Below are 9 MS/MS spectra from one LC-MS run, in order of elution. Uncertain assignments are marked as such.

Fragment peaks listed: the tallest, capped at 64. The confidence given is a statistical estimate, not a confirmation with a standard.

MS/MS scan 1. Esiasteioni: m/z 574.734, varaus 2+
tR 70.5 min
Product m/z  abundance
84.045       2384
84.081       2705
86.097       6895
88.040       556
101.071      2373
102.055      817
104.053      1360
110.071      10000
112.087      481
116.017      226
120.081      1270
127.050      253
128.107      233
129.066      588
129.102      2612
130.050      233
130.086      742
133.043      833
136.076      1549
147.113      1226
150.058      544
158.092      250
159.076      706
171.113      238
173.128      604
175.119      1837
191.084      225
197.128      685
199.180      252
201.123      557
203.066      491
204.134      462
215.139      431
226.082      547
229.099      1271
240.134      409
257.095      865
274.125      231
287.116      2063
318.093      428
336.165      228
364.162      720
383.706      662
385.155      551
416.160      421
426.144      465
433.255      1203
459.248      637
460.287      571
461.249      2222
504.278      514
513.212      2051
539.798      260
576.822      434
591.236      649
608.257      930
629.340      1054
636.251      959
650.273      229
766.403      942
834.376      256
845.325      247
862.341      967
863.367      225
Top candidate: C(+39.99)LQNHPEHM
ID confidence: 75%
Other contenders: another sequence or form (25%)
What each peak is: immonium E-H2O = 84.045 | immonium L/I = 86.097 | immonium Q = 101.071 | immonium E = 102.055 | immonium M = 104.053 | immonium H = 110.071 | a1 = 116.017 | y1 = 150.058 | a2 = 229.099 | b2 = 257.095 | y2 = 287.116 | internal HPE = 364.162 | b3 = 385.155 | y3 = 416.160 | y4 = 513.212 | a5 = 608.257 | b5 = 636.251 | y5 = 650.273 | b7-NH3 = 845.325 | b7 = 862.341

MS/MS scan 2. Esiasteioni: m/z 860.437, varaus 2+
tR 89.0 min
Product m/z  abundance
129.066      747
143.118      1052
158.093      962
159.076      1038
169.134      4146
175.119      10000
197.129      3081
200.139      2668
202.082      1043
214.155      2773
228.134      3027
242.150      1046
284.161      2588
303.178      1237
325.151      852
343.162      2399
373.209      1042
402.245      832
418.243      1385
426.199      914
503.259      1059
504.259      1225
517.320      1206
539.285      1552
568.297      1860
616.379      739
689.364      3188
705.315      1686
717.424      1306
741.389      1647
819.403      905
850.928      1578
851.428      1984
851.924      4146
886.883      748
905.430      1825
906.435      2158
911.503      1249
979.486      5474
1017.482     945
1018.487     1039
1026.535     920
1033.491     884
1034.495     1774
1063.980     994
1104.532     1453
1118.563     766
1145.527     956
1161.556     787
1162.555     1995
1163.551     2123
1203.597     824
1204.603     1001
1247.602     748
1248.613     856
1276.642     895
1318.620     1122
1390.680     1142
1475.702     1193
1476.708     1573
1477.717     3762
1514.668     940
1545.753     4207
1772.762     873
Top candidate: NLDIERPTYTN(+0.98)LNR
ID confidence: 55%
Other contenders: NLDIERPTYTNLN(+0.98)R (30%); another sequence or form (15%)
Same sequence; the site is what is uncertain.
What each peak is for the leading candidate: y1-NH3 = 158.093 | y1 = 175.119 | a2 = 200.139 | b2 = 228.134 | b3-H2O = 325.151 | b3 = 343.162 | y3 = 402.245 | y9++ = 568.297 | y11++ = 689.364 | b6 = 741.389 | p-H2O++ = 851.428 | p-NH3++ = 851.924 | y8 = 979.486 | y9-NH3 = 1118.563 | b10 = 1203.597 | b10 iso1 = 1204.603 | y10-NH3 = 1247.602 | y10-NH3 iso1 = 1248.613 | b11 = 1318.620 | y12-NH3 = 1475.702 | y12-NH3 iso1 = 1476.708 | b13 = 1545.753

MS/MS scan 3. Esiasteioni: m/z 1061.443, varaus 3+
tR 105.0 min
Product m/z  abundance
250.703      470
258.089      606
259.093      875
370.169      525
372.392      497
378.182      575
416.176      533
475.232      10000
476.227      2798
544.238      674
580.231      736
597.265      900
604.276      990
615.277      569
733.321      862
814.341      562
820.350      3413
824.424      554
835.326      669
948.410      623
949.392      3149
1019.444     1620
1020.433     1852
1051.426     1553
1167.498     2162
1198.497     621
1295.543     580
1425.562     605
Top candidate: EGTQQASEGYFSQSQEEEFAQ(+0.98)SEEPC(+57.02)AK
ID confidence: 60%
Other contenders: EGTQQASEGYFSQSQEEEFAQSEEPC(+57.02)AK with an M+1 precursor (35%)
Either deamidation, or the instrument picked a heavier isotope.
From protein: Drebrin (Dbn1, A0A0R4J1E3)
What each peak is for the leading candidate: internal PC(+57.02) = 258.089 | internal EE = 259.093 | y3 = 378.182 | b4 = 416.176 | y4 = 475.232 | b5 = 544.238 | b6-H2O = 597.265 | y5 = 604.276 | b6 = 615.277 | y6 = 733.321 | y7 = 820.350 | y8 = 949.392 | y9 = 1020.433 | b10 = 1051.426 | y10 = 1167.498 | b11 = 1198.497 | y12 = 1425.562

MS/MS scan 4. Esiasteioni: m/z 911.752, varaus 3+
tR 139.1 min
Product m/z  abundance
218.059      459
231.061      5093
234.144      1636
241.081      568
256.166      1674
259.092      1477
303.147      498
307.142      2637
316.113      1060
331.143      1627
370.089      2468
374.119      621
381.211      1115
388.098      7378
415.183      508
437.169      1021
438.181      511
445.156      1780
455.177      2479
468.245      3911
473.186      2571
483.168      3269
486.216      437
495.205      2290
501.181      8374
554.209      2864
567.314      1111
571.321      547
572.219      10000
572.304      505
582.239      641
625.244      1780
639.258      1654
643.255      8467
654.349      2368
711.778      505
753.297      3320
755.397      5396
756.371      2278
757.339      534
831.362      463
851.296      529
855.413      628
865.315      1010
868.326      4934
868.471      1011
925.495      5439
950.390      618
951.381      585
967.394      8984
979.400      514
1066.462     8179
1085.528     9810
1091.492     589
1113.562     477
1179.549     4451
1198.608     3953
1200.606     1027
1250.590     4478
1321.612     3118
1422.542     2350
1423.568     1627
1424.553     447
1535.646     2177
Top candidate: ADQ(+0.98)ELM(+15.99)TYSHDNIIC(+57.02)GITSVSFSK
ID confidence: 90%
Modifications: deamidation on Q3, oxidation on M6 and carbamidomethylation on C15
Share of listed intensity explained: 28%
From protein: Guanine nucleotide-binding protein G(I)/G(S)/G(T) subunit beta-1 (Gnb1, P62874)
Residues whose order the peaks leave open: A1-Q3, L5-N12, S23-K24
What each peak is: y2 = 234.144 | b3 = 316.113 | internal IC(+57.02)G = 331.143 | internal DQ(+0.98)E = 374.119 | y3 = 381.211 | b4 = 445.156 | y4 = 468.245 | y5 = 567.314 | y6 = 654.349 | b12++ = 711.778 | y7 = 755.397 | y8 = 868.471 | y9 = 925.495 | b8-H2O = 951.381 | y10 = 1085.528 | y11 = 1198.608 | b12 = 1422.542 | b13 = 1535.646

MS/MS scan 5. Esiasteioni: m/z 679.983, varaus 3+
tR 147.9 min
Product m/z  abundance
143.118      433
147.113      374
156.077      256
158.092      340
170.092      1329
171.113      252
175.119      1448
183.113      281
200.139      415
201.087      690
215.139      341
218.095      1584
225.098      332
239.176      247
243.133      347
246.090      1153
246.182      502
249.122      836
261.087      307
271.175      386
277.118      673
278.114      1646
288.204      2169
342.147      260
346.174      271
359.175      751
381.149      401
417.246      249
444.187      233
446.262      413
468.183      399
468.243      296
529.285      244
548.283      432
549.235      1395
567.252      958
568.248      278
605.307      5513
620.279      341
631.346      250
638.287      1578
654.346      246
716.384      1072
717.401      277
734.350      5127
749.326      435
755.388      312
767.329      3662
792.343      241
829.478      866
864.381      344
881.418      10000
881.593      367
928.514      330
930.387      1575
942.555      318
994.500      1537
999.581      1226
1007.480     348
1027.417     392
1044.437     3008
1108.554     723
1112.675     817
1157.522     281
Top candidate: N(+0.98)HQSVAEYNIFEGMELR
ID confidence: 95%
Modifications: deamidation on N1
Share of listed intensity explained: 75%
From protein: Dihydropyrimidinase-related protein 3 (Dpysl3, Q62188)
Residues whose order the peaks leave open: N1-Q3
What each peak is: internal VA-CO = 143.118 | y1-NH3 = 158.092 | internal VA = 171.113 | y1 = 175.119 | internal AE = 201.087 | internal EL-CO = 215.139 | a2 = 225.098 | internal EL = 243.133 | internal FE-CO = 249.122 | y2-NH3 = 271.175 | internal FE = 277.118 | internal YN = 278.114 | y2 = 288.204 | b3 = 381.149 | y3 = 417.246 | b4 = 468.183 | y4 = 548.283 | b5-H2O = 549.235 | b5 = 567.252 | y5 = 605.307 | b6-H2O = 620.279 | b6 = 638.287 | y6 = 734.350 | b7-H2O = 749.326 | b7 = 767.329 | y7 = 881.418 | b8 = 930.387 | y8 = 994.500 | b9-NH3 = 1027.417 | b9 = 1044.437 | y9 = 1108.554 | b10 = 1157.522

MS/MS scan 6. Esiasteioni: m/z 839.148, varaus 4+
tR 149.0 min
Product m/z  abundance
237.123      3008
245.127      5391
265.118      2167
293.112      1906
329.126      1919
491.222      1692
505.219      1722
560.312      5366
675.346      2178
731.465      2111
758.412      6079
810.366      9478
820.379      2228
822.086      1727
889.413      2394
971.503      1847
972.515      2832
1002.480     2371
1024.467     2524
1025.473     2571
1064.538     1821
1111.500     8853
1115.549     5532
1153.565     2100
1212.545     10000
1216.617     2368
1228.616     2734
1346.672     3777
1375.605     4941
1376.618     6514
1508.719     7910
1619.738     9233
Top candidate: (+42.01)-AIYDIERPDLITYEPFYTSGYEDKQER
ID confidence: 25%
Other contenders: another sequence or form (75%)
What each peak is: internal TY-CO = 237.123 | internal PF = 245.127 | internal TY = 265.118 | internal YE = 293.112 | b4 = 505.219 | y4 = 560.312 | y5 = 675.346 | y13++ = 810.366 | y8 = 1024.467 | y8 iso1 = 1025.473 | y9 = 1111.500 | b9 = 1115.549 | y10 = 1212.545 | b10 = 1228.616 | y11 = 1375.605 | y11 iso1 = 1376.618 | y13 = 1619.738

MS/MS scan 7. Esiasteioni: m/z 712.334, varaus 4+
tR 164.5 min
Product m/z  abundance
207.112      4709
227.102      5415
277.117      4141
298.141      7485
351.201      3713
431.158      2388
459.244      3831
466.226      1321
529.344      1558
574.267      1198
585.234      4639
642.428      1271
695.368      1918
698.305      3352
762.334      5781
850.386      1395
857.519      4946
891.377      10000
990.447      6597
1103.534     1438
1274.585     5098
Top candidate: (+42.01)-IC(+57.02)DPGLTSFEPEALGNLVEGMDFHR
ID confidence: 40%
Other contenders: another sequence or form (60%)
What each peak is: internal EP = 227.102 | internal FE = 277.117 | internal PEA = 298.141 | b3 = 431.158 | y3 = 459.244 | y4 = 574.267 | b5 = 585.234 | b6 = 698.305 | y6 = 762.334 | y7 = 891.377 | y8 = 990.447 | y9 = 1103.534 | y11 = 1274.585

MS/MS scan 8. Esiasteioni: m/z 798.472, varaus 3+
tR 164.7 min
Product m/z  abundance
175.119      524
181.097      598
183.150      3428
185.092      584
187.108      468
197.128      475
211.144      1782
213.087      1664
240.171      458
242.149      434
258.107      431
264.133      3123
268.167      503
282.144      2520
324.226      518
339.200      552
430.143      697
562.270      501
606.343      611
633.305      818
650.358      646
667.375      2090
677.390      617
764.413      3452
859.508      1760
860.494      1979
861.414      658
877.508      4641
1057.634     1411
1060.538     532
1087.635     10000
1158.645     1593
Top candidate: not identified

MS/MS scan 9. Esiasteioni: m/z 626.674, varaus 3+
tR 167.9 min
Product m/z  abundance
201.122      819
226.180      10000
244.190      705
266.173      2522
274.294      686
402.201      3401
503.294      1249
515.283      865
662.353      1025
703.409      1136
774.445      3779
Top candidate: (+26.02)-LFDIFSQQVATVIQSR
ID confidence: 40%
Other contenders: another sequence or form (60%)
What each peak is: internal TV = 201.122 | b3 = 402.201 | y4 = 503.294 | b4 = 515.283 | b5 = 662.353 | y6 = 703.409 | y7 = 774.445

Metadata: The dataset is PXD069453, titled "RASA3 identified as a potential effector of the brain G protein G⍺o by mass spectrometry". The analysed material came from Mus musculus. The study asks whether activated Gαo directly binds effector proteins in the brain. Gαo complexes were immunopurified from mouse brain lysates pretreated with GDP or GTPγS, with control IgG immunoprecipitations as negative controls, in triplicate, and analysed by LC-MS/MS to find proteins enriched with active Gαo. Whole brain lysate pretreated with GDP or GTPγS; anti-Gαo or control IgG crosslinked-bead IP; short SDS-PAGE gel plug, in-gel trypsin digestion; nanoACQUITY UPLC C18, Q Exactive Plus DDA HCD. Conditions of this sample: material: whole brain lysate immunoprecipitate; treatment: anti-Gαo IP, GDP; dose: 100 µM nucleotide; extract: gel plug in-gel tryptic digest. The proteins were cleaved with trypsin. Analysis was carried out on Q Exactive Plus.